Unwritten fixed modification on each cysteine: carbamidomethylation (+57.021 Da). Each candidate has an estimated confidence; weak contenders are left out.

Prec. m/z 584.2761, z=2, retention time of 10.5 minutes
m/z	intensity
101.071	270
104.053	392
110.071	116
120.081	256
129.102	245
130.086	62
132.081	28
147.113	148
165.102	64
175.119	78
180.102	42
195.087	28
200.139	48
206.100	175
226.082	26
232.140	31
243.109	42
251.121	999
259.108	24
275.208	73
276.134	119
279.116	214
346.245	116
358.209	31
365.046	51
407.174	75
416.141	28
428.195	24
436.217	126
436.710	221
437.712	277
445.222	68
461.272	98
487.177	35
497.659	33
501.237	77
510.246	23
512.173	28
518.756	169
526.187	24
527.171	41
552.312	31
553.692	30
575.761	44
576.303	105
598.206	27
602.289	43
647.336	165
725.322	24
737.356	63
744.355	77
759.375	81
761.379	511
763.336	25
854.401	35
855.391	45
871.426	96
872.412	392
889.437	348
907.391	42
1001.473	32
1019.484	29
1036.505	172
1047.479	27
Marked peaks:
147.113 y1 +K
275.208 y2 +K
346.245 y3 +A
461.272 y4 +D
576.303 y5 +D
647.336 y6 +A
761.379 y7 +N
889.437 y8 +Q
445.222 y8^2
1036.505 y9 +F
518.756 y9^2
279.116 b2 +MF
407.174 b3 +Q
129.102 y1-18
130.086 y1-17
744.355 y7-17
871.426 y8-18
872.412 y8-17
436.217 y8-18^2
436.710 y8-17^2
1019.484 y9-17
510.246 y9-17^2
251.121 a2
575.761 precursor-17^2
200.139 internal-AK
243.109 internal-QN
276.134 internal-FQ
416.141 internal-NADD
101.071 imm Q
104.053 imm M
120.081 imm F
Leading candidate: MFQNADDAKK, probability 0.99
Monoisotopic mass: 1166.5390 Da
Bond coverage: 9 of 9
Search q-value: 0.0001
Organism: Streptomyces albidoflavus
Precursor neutral mass: 1166.538 Da

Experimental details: Digested with trypsin. MS2 spectra: HCD, acquired on Orbitrap Exploris 480.